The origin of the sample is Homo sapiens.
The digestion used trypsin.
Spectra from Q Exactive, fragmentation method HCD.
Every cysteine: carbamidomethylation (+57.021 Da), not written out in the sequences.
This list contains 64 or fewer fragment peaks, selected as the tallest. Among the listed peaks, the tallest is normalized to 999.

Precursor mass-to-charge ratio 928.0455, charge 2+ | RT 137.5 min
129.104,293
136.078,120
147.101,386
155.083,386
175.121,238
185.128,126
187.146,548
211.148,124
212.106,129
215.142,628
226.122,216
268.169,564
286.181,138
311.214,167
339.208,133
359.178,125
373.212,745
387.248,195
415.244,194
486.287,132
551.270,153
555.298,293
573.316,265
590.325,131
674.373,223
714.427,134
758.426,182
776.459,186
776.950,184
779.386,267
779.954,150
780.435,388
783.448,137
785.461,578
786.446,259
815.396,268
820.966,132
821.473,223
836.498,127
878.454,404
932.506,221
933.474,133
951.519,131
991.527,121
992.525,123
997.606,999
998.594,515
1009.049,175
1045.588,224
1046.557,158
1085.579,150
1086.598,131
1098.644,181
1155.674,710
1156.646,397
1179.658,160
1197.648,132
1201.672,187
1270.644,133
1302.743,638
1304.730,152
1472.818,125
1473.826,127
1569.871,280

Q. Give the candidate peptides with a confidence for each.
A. TIAPGLFGTPLLTSLPEK (prob. 99%)

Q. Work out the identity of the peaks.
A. 129.104 y1-H2O, 155.083 PG internal, 185.128 IA internal, 187.146 a2, 211.148 PL internal, 215.142 b2, 226.122 APG internal, 268.169 b3-H2O, 286.181 b3, 339.208 IAPG internal, 373.212 y3, 486.287 y4, 573.316 y5, 674.373 y6, 776.459 y15-H2O 2+, 776.950 y15-NH3 2+, 785.461 y15 2+, 820.966 y16 2+, 821.473 y16 2+ M+1, 997.606 y9, 1098.644 y10, 1155.674 y11, 1302.743 y12, 1472.818 y14, 1473.826 y14 M+1, 1569.871 y15

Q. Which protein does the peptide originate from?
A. 3-hydroxyacyl-CoA dehydrogenase type-2 (HSD17B10, Q99714), residues 195 to 212.